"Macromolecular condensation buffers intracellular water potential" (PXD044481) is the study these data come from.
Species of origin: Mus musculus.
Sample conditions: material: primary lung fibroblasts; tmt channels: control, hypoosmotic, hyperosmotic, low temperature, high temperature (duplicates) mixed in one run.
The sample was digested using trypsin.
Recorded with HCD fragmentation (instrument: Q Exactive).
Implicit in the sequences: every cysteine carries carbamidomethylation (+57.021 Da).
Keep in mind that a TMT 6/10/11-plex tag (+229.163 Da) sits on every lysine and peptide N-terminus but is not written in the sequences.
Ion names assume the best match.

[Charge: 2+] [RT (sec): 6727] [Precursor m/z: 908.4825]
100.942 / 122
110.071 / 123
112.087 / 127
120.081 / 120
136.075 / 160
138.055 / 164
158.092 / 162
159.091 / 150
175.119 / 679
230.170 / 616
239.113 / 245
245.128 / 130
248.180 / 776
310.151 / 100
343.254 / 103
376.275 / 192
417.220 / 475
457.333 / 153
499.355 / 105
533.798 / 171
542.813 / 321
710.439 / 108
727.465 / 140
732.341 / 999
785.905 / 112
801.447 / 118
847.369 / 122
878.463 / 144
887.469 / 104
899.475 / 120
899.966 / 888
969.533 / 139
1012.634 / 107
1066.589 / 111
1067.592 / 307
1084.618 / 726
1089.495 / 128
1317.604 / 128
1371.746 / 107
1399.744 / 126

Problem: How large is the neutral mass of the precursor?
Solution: 1814.950 Da, obtained as 2 × (m/z − 1.00728).

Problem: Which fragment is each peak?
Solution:
112.09 immonium R-NH3
158.09 y1-NH3
159.09 immonium W
175.12 y1
230.17 intact tag
343.25 b1
417.22 y4
499.36 b2
542.81 b7++
710.44 b4-NH3
727.47 b4
732.34 y6
785.91 b11++
847.37 y7
899.48 precursor-H2O++
899.97 precursor-NH3++
1067.59 b7-NH3
1084.62 b7
1089.50 y9
1317.60 y11
1371.75 a9
1399.74 b9

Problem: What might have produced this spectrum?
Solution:
#1 LRVELEDWEGNAR (confidence 0.99)

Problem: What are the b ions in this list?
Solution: b1, b2, b4, b7, b9 and b11.

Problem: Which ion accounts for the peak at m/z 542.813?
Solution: The peak at m/z 542.813 is b7++: the first 7 residues (LRVELED), charge 2+.

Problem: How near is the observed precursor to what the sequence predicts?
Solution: Computed m/z 908.4812, giving +1.5 ppm error.